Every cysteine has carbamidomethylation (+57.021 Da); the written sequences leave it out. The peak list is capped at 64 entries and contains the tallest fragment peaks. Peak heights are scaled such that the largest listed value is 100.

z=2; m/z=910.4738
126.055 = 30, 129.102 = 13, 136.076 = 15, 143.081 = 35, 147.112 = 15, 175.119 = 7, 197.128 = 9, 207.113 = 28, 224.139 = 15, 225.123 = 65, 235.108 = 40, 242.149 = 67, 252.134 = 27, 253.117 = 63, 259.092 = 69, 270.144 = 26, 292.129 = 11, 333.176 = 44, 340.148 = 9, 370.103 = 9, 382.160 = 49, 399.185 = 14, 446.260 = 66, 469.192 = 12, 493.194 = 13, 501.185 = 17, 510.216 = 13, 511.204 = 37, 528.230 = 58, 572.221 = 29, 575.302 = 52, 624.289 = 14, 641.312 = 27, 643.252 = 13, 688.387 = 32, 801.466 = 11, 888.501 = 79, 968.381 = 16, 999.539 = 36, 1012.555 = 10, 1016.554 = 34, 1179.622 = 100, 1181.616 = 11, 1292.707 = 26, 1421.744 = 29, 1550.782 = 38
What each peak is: none made
Ranked matches: unidentified
Observed mass: 1818.933 Da

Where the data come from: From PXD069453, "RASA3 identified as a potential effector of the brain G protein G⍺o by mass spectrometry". The analysed material came from Mus musculus. The sample: material: whole brain lysate immunoprecipitate; treatment: anti-Gαo IP, GDP; dose: 100 µM nucleotide; extract: gel plug in-gel tryptic digest. Enzyme used for proteolysis: trypsin. The experiment used Q Exactive Plus as its mass spectrometer.